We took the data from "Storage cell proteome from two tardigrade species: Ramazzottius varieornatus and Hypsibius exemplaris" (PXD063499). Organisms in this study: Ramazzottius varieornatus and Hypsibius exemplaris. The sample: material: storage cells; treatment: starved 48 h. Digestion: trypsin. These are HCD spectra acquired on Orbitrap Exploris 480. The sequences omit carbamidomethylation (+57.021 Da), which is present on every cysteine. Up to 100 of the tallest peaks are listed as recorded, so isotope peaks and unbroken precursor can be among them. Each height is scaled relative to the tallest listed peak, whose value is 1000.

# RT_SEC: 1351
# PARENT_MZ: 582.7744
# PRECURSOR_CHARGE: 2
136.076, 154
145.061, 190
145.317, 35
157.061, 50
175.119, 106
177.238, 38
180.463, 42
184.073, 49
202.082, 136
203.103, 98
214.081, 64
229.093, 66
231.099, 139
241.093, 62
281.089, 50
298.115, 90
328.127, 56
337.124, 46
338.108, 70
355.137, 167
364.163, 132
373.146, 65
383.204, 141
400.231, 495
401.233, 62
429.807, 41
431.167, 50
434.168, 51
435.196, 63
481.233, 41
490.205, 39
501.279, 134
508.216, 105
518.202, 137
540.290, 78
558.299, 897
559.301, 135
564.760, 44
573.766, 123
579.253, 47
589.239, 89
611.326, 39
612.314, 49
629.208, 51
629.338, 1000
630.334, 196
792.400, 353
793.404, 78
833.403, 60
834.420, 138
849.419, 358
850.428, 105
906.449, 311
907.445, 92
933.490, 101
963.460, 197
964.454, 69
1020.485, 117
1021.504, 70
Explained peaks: 175.119 y(1) +R, 400.231 y(3) +PQ, 501.279 y(4) +T, 558.299 y(5) +G, 629.338 y(6) +A, 792.400 y(7) +Y, 849.419 y(8) +G, 906.449 y(9) +G, 963.460 y(10) +G, 1020.485 y(11) +G, 145.061 b(2) +SG, 202.082 b(3) +G, 373.146 b(6) +GGG, 383.204 y(3)-NH3, 540.290 y(5)-H2O, 611.326 y(6)-H2O, 612.314 y(6)-NH3, 184.073 b(3)-H2O, 241.093 b(4)-H2O, 298.115 b(5)-H2O, 355.137 b(6)-H2O, 518.202 b(7)-H2O, 589.239 b(8)-H2O, 573.766 precursor-H2O 2+, 229.093 internal GGGG, 136.076 Y immonium, 401.233 y(3) 13C, 559.301 y(5) 13C, 793.404 y(7) 13C, 850.428 y(8) 13C, 907.445 y(9) 13C
Peptide call: SGGGGGYAGTPQR (near certain)
Chemical formula: C47H73N17O18
Monoisotopic mass: 1163.5319 Da
Intensity explained: 75%
Cleavages seen: 10 of 12
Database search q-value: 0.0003
Protein match: Serine/arginine-rich splicing factor 2 (RvY_01407-4, A0A1D1UH42)
Residues: 14-26
Residues whose order the peaks leave open: S1-G2, P11-Q12